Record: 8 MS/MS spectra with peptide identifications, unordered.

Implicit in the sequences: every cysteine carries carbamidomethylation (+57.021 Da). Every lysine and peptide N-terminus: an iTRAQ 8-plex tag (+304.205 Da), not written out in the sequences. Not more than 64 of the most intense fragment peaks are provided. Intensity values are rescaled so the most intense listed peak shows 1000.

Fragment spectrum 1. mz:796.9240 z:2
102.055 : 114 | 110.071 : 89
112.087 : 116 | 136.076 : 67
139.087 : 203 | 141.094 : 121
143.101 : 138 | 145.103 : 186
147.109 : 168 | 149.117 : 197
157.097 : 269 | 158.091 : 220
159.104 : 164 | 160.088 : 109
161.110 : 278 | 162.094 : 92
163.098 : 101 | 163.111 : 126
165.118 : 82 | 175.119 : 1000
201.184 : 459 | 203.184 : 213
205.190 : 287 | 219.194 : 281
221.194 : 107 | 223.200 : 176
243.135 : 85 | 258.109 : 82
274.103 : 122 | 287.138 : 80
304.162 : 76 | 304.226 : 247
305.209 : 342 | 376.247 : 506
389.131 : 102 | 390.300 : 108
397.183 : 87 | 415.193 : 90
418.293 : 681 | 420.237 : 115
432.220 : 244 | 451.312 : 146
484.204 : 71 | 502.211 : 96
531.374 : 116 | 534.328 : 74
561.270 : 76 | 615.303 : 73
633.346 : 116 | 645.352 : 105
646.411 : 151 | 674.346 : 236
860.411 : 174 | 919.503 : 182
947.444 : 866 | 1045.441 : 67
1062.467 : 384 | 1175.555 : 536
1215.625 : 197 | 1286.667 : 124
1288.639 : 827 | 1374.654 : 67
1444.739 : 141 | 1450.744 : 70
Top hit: LLDSGELEQER - very strong
Ion assignments: 175.12 = y1 +R; 304.16 = y2 +E; 432.22 = y3 +Q; 674.35 = y5 +LE; 860.41 = y7 +GE; 947.44 = y8 +S; 1062.47 = y9 +D; 1175.56 = y10 +L; 418.29 = b1 +L; 646.41 = b3 +LD; 919.50 = b6 +SGE; 158.09 = y1-NH3; 287.14 = y2-NH3; 415.19 = y3-NH3; 1045.44 = y9-NH3; 390.30 = a1; 274.10 = internal SGE; 389.13 = internal DSGE; 102.06 = imm(E); 112.09 = imm(R-NH3)

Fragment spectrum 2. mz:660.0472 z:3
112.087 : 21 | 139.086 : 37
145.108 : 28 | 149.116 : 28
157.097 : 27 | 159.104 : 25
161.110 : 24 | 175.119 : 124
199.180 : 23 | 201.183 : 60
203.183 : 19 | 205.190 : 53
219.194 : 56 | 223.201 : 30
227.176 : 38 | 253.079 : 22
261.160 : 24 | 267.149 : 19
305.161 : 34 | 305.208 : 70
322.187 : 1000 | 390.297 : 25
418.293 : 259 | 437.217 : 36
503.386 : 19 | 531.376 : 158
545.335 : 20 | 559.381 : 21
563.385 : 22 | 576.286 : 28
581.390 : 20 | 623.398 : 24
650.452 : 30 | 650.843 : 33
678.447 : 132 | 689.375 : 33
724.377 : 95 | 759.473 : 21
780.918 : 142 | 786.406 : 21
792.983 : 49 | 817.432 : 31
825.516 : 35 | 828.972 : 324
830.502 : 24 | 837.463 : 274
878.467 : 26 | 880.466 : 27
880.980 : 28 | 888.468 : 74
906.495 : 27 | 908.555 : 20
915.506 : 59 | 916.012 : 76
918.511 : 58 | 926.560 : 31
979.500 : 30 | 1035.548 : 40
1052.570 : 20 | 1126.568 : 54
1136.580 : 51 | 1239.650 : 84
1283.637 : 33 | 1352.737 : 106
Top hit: LLFFTFAQIRDFR - very strong
Ion assignments: 175.12 = y1 +R; 322.19 = y2 +F; 437.22 = y3 +D; 1052.57 = y8; 650.84 = y10++ +FT; 724.38 = y11++ +F; 780.92 = y12++ +L; 418.29 = b1 +L; 531.38 = b2 +L; 678.45 = b3 +F; 825.52 = b4 +F; 926.56 = b5 +T; 828.97 = b11++; 305.16 = y2-NH3; 576.29 = y4-NH3; 689.38 = y5-NH3; 817.43 = y6-NH3; 888.47 = y7-NH3; 1136.58 = y9-NH3; 908.56 = b5-H2O; 390.30 = a1; 503.39 = a2; 650.45 = a3; 261.16 = internal LF; 112.09 = imm(R-NH3)

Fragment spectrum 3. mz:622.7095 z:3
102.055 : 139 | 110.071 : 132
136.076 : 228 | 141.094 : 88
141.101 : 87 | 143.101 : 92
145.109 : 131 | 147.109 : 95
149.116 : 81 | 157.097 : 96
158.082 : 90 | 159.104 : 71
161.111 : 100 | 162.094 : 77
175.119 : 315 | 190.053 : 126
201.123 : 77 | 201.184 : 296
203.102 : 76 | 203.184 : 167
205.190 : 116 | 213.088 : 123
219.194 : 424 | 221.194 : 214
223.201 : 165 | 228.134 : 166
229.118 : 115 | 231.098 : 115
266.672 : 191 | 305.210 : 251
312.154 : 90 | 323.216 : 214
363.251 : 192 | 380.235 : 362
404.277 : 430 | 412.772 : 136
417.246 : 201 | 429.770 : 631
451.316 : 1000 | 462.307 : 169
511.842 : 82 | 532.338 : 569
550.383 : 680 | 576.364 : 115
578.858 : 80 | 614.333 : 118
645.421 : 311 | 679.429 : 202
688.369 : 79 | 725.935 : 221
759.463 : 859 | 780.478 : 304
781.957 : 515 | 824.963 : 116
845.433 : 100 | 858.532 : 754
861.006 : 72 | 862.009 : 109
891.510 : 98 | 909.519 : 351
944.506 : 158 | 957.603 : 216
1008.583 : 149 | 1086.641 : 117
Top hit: VQINVVETEVK - very strong
Ion assignments: 451.32 = y1 +K; 550.38 = y2 +V; 679.43 = y3 +E; 780.48 = y4 +T; 909.52 = y5 +E; 1008.58 = y6 +V; 404.28 = b1 +V; 532.34 = b2 +Q; 645.42 = b3 +I; 759.46 = b4 +N; 858.53 = b5 +V; 957.60 = b6 +V; 1086.64 = b7 +E; 891.51 = y5-H2O; 201.12 = internal VE-CO; 203.10 = internal ET-CO; 213.09 = internal ET-H2O; 228.13 = internal IN; 229.12 = internal VE; 231.10 = internal ET; 102.06 = imm(E); 305.21 = tag ion

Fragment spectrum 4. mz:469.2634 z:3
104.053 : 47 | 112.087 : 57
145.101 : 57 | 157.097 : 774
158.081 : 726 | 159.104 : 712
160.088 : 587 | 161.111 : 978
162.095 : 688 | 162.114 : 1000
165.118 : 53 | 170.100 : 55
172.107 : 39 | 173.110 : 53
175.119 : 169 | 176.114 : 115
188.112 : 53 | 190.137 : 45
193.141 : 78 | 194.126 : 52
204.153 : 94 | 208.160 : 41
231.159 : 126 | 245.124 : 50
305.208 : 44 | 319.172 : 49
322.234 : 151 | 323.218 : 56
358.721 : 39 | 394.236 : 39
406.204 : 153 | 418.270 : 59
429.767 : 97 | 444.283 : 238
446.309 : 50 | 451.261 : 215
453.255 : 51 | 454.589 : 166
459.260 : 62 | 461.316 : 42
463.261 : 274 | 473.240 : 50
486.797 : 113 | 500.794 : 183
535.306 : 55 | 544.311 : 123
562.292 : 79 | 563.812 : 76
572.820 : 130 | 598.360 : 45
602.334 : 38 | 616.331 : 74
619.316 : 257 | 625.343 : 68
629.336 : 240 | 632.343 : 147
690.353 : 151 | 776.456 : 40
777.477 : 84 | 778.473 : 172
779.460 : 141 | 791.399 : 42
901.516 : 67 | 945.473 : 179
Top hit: RPGTAGGVSGSR - very strong
Ion assignments: 175.12 = y1 +R; 319.17 = y3 +GS; 160.09 = y3++; 406.20 = y4 +S; 562.29 = y6 +GV; 619.32 = y7 +G; 690.35 = y8 +A; 791.40 = y9 +T; 945.47 = y11 +PG; 473.24 = y11++; 461.32 = b1 +R; 231.16 = b1++; 358.72 = b4++ +PGT; 394.24 = b5++ +A; 901.52 = b7 +GG; 451.26 = b7++; 500.79 = b8++ +V; 544.31 = b9++ +S; 572.82 = b10++ +G; 616.33 = b11++ +S; 245.12 = y2-NH3; 598.36 = b3-NH3; 535.31 = b9-H2O++; 563.81 = b10-H2O++; 463.26 = p-H2O+++; 112.09 = imm(R-NH3)

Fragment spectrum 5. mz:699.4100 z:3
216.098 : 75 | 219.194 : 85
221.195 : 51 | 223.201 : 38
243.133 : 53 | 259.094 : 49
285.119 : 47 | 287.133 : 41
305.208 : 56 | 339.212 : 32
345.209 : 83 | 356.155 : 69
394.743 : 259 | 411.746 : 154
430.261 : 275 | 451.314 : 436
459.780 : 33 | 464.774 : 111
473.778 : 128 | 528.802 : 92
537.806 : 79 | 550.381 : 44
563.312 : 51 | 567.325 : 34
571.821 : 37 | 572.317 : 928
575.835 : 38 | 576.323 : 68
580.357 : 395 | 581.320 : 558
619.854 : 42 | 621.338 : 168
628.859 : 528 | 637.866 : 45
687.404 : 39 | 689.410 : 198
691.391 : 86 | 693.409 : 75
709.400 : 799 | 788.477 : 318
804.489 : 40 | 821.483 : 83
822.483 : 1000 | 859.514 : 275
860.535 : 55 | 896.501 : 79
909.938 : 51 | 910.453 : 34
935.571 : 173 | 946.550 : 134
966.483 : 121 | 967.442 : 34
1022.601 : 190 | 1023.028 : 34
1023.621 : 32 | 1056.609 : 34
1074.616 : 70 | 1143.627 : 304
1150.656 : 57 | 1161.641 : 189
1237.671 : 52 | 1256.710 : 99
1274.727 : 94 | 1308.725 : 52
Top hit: AAELVASQSIIEEK - very strong
Ion assignments: 451.31 = y1 +K; 580.36 = y2 +E; 709.40 = y3 +E; 822.48 = y4 +I; 411.75 = y4++; 935.57 = y5 +I; 1022.60 = y6 +S; 1150.66 = y7 +Q; 575.84 = y7++; 1237.67 = y8 +S; 1308.73 = y9 +A; 576.32 = b3 +AAE; 689.41 = b4 +L; 788.48 = b5 +V; 859.51 = b6 +A; 946.55 = b7 +S; 1074.62 = b8 +Q; 1161.64 = b9 +S; 1274.73 = b10 +I; 691.39 = y3-H2O; 459.78 = y5-NH3++; 567.33 = y7-NH3++; 1056.61 = b8-H2O; 1143.63 = b9-H2O; 1256.71 = b10-H2O; 693.41 = p-H2O+++; 216.10 = internal SQ; 243.13 = internal EL; 287.13 = internal ASQ

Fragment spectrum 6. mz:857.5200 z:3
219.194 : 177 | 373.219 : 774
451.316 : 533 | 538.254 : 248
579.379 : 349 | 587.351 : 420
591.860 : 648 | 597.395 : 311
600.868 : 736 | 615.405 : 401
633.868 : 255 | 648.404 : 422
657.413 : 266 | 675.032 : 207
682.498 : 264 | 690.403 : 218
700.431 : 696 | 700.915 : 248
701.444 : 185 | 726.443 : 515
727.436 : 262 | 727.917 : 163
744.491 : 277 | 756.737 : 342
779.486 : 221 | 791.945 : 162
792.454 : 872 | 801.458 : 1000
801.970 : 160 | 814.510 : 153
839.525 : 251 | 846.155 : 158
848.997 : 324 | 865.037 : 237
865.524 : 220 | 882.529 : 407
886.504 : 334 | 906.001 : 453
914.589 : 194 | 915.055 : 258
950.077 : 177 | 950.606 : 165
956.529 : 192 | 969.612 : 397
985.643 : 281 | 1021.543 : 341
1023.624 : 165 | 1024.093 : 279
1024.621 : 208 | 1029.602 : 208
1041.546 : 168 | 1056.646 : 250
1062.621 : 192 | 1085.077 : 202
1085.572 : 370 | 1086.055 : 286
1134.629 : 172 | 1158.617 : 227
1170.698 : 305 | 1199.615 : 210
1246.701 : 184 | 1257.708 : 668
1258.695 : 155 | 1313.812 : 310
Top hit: IVNILQNTLSNSIGVITLPTR - strong
Ion assignments: 373.22 = y3 +PTR; 587.35 = y5 +TL; 700.43 = y6 +I; 969.61 = y9 +IGV; 1056.65 = y10 +S; 1170.70 = y11 +N; 1257.71 = y12 +S; 744.49 = b4; 985.64 = b6 +LQ; 1313.81 = b9 +NTL; 727.44 = y14-H2O++; 727.92 = y14-NH3++

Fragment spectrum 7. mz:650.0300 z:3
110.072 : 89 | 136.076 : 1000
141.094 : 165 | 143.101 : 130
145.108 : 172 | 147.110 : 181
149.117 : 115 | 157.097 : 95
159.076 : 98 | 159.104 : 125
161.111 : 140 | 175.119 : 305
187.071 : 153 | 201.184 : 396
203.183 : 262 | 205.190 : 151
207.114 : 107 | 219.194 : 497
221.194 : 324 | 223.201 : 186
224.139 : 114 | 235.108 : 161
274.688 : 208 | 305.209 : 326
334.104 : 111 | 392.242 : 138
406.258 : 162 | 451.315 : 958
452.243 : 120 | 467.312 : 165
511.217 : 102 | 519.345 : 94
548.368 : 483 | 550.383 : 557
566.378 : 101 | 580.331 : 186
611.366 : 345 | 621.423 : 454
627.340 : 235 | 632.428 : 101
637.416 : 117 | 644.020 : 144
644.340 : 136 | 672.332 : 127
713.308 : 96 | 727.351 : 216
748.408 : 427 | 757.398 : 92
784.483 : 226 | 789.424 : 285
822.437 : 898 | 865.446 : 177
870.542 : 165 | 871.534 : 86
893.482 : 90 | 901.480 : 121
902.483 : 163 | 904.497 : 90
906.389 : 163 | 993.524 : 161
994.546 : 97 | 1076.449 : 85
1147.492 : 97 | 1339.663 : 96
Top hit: SYGDKPQEFLR - very strong
Ion assignments: 175.12 = y1 +R; 789.42 = y6; 611.37 = y7++ +K; 392.24 = b1 +S; 727.35 = b4 +YGD; 580.33 = b5++ +K; 757.40 = b8++ +PQE; 748.41 = b8-H2O++; 822.44 = b9-NH3++; 644.02 = p-H2O+++; 136.08 = imm(Y)

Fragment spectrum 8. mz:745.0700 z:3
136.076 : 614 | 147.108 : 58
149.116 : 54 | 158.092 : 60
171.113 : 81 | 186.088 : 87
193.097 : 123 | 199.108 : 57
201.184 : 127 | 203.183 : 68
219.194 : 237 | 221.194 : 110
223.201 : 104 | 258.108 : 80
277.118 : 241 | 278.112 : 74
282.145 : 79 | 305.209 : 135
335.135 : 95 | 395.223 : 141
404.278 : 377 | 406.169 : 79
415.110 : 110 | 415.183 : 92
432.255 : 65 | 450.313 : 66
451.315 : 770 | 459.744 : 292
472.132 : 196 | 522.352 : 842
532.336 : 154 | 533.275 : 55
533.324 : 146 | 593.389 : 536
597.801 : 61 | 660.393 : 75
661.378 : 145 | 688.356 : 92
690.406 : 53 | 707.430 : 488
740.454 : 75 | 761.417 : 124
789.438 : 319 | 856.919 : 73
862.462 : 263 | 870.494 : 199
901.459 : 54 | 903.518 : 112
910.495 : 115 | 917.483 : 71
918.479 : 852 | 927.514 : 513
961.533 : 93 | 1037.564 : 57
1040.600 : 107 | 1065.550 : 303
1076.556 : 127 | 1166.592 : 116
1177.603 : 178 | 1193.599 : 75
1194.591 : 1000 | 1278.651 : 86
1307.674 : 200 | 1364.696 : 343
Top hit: VQQQEFEIGYNAAK - strong or VQQEQFEIGYNAAK - very weak
The peaks leave doubt about the order of one residue pair.
Ion assignments, taking the likeliest candidate: 451.32 = y1 +K; 522.35 = y2 +A; 593.39 = y3 +A; 707.43 = y4 +N; 870.49 = y5 +Y; 927.51 = y6 +G; 1040.60 = y7 +I; 404.28 = b1 +V; 532.34 = b2 +Q; 660.39 = b3 +Q; 1193.60 = b7; 690.41 = y4-NH3; 910.50 = y6-NH3; 335.14 = internal GYN; 406.17 = internal GYNA; 136.08 = imm(Y); 305.21 = tag ion

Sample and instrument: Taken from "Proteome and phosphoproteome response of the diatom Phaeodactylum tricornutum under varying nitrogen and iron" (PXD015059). Sample source (organism): Phaeodactylum tricornutum. Digestion of the proteins employed trypsin. Spectrometer: LTQ Orbitrap Velos.